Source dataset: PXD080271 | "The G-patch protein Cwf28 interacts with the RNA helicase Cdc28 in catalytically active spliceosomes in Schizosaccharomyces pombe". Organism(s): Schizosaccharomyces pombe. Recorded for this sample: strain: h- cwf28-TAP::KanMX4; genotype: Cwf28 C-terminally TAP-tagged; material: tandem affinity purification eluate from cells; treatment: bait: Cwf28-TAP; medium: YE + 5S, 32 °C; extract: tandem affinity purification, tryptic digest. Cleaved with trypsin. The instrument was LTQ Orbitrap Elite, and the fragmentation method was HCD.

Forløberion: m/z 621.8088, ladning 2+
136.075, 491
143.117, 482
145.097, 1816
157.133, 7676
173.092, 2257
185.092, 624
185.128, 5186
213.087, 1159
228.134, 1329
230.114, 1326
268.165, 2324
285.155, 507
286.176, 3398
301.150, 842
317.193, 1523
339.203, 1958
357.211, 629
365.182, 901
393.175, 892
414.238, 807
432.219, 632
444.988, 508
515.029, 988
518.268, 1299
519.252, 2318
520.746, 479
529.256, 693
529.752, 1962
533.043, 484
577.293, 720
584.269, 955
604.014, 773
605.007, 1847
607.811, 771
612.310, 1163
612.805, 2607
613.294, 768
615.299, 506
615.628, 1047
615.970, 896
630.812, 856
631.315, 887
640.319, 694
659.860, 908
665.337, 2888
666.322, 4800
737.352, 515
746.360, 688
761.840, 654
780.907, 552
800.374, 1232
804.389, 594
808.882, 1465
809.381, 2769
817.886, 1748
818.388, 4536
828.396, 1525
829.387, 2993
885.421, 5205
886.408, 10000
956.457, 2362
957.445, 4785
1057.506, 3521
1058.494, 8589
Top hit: AITAGYFSN[Deamidated]AAR (firm, 98%)
Mods: deamidation on N9
Mass error: -0.8 ppm
Share of listed intensity explained: 58%
Cleavages seen: 8 of 11
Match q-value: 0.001
Protein match: Pre-mRNA-splicing factor ATP-dependent RNA helicase-like protein cdc28 (cdc28, Q10752)
Organism: Schizosaccharomyces pombe
Precursor neutral mass: 1241.603 Da
Residues the ladder does not order: A1-I2, A10-R12
Matched peaks: 317.193 (y3); 432.219 (y4); 519.252 (y5); 666.322 (y6); 829.387 (y7); 886.408 (y8); 957.445 (y9); 1058.494 (y10); 529.752 (y10²⁺); 185.128 (b2); 286.176 (b3); 357.211 (b4); 414.238 (b5); 577.293 (b6); 520.746 (y10-H2O²⁺); 268.165 (b3-H2O); 339.203 (b4-H2O); 157.133 (a2); 612.805 (p-H2O²⁺); 613.294 (p-NH3²⁺); 145.097 (int TA-CO); 173.092 (int TA); 230.114 (int TAG); 393.175 (int TAGY); 136.075 (imm Y)